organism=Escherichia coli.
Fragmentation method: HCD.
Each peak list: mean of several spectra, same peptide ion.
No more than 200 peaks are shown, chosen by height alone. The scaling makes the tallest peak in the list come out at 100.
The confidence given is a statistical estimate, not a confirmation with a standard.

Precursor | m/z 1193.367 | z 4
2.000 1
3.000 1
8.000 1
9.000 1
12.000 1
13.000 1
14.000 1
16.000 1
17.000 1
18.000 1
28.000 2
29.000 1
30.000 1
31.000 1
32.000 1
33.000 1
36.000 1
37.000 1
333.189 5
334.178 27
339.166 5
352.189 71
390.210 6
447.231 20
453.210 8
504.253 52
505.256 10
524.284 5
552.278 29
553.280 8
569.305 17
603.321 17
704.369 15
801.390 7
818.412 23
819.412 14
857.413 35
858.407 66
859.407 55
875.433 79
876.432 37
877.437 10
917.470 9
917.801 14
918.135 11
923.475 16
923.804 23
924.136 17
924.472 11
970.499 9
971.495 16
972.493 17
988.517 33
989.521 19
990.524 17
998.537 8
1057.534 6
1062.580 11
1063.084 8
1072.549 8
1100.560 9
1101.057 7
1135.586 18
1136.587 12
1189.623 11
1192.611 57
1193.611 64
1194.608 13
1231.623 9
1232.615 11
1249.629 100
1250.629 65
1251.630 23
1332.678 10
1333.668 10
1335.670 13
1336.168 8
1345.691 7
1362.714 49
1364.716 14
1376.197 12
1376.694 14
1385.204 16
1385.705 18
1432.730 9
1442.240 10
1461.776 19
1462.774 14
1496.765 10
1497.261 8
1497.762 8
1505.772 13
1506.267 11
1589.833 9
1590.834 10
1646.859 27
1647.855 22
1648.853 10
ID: QVQNVSYGTIVN(deam)VRPVQIQGGDDSN(deam)VIGAIGGAVLGGFLGNTVGGGTGR
Estimated confidence: more likely than not, 80%
Next best: n/a
Fragment assignments: [(1249.629, "y14+"), (875.433, "y10+"), (858.407, "b8-H2O+"), (1250.629, "y14+ iso1"), (859.407, "b8-H2O+ iso1"), (504.253, "y6+"), (1362.714, "y15+"), (876.432, "y10+ iso1"), (988.517, "y11+"), (552.278, "b5-NH3+"), (1646.859, "y19+"), (1251.630, "y14+ iso2"), (818.412, "y9+"), (1647.855, "y19+ iso1"), (447.231, "y5+"), (989.521, "y11+ iso1"), (1461.776, "y16+"), (1135.586, "y12+"), (569.305, "b5+"), (990.524, "y11+ iso2"), (972.493, "y11-NH3+ iso1"), (603.321, "y7+"), (971.495, "y11-NH3+"), (704.369, "y8+"), (819.412, "y9+ iso1"), (1462.774, "y16+ iso1"), (1136.587, "y47++++"), (1232.615, "y14-H2O+ iso1"), (1189.623, "b11+"), (877.437, "y10+ iso2"), (505.256, "y6+ iso1"), (1590.834, "parent+++"), (1442.240, "b27++"), (1648.853, "y19+ iso2"), (1231.623, "y14-H2O+"), (970.499, "y11-H2O+"), (1589.833, "y18+"), (453.210, "b4-NH3+"), (553.280, "b5-NH3+ iso1"), (1072.549, "b10-H2O+"), (1345.691, "y15-NH3+"), (801.390, "b7-H2O+"), (390.210, "y4+"), (333.189, "y3+"), (339.166, "b3-NH3+")]